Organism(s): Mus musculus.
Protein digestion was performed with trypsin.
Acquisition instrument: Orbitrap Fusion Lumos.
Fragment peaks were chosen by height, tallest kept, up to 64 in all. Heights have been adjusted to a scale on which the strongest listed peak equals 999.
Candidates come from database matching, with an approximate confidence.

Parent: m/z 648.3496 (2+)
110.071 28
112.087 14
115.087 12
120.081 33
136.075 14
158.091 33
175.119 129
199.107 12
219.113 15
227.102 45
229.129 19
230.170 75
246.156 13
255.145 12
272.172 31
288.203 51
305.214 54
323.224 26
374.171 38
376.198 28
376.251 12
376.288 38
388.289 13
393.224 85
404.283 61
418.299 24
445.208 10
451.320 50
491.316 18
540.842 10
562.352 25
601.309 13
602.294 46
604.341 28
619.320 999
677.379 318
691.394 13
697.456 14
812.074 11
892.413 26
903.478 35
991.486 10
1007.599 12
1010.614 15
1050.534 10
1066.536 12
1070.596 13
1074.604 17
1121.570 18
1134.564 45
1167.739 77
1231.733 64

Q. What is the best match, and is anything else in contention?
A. [TMTpro]-VSADPEFAR
How sure: almost certain, 99%

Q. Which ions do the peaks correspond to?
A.
| m/z | ion |
|---|---|
| 112.09 | Imm-R-NH3 |
| 120.08 | Imm-F |
| 158.09 | y1-NH3 |
| 175.12 | y1 |
| 199.11 | internal-PE-CO |
| 219.11 | internal-FA |
| 227.10 | internal-PE |
| 229.13 | y2-NH3 |
| 246.16 | y2 |
| 305.21 | tag ion |
| 374.17 | internal-PEF |
| 376.20 | y3-NH3 |
| 376.29 | a1 |
| 393.22 | y3 |
| 404.28 | b1 |
| 445.21 | internal-PEFA |
| 491.32 | b2 |
| 562.35 | b3 |
| 601.31 | y5-H2O |
| 602.29 | y5-NH3 |
| 619.32 | y5 |
| 677.38 | b4 |
| 892.41 | y8 |
| 903.48 | b6 |
| 1050.53 | b7 |
| 1121.57 | b8 |

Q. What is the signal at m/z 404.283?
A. The peak at m/z 404.283 is b1: the first residue (V), charge 1+.